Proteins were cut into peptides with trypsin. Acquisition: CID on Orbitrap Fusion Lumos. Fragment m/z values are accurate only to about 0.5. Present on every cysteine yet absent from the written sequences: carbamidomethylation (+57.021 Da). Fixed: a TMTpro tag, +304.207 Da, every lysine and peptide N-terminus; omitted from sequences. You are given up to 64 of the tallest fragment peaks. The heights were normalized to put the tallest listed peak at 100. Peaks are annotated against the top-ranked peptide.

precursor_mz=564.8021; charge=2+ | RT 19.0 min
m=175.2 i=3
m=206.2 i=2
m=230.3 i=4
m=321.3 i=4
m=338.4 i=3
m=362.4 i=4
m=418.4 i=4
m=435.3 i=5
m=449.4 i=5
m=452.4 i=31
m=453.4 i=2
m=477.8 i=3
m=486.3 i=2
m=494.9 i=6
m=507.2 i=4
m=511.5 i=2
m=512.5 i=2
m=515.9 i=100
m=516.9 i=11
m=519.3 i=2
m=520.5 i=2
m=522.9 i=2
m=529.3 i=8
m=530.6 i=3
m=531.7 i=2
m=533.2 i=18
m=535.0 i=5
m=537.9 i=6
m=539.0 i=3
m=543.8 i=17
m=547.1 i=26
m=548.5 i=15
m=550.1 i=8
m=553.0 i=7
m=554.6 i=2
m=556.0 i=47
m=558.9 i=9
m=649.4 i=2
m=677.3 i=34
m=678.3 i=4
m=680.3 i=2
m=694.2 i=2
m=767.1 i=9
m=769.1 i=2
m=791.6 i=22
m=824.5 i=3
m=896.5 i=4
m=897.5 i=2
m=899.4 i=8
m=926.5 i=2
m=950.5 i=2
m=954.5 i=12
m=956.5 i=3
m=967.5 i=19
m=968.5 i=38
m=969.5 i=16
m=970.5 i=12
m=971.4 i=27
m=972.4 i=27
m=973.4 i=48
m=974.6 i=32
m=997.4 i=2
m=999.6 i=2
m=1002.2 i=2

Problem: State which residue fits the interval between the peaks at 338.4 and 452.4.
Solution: Gap of 114.0 observed, consistent with residue mass 114.0 for asparagine (N).

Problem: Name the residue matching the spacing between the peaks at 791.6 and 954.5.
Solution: Measured gap 162.9 versus residue mass 163.1: a match to tyrosine (Y).

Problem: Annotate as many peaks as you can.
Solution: y_1 +R = 175.2; y_2 +Y = 338.4; y_3 +N = 452.4; b_1 +G = 362.4; b_2 +S = 449.4; b_3 +V = 548.5; b_4 +E = 677.3; b_5 +N = 791.6; b_6 +Y = 954.5; y_2-NH3 = 321.3; y_3-NH3 = 435.3; a_3 = 520.5; precursor-H2O(2+) = 556.0; y_3 13C = 453.4; b_4 13C = 678.3

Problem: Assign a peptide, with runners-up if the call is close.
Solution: GSVENYR
Match probability: 99%

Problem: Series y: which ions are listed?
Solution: y1, y2 and y3.

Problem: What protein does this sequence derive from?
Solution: Ubiquitin carboxyl-terminal hydrolase 34 (USP34, Q70CQ2), residues 1854 to 1860.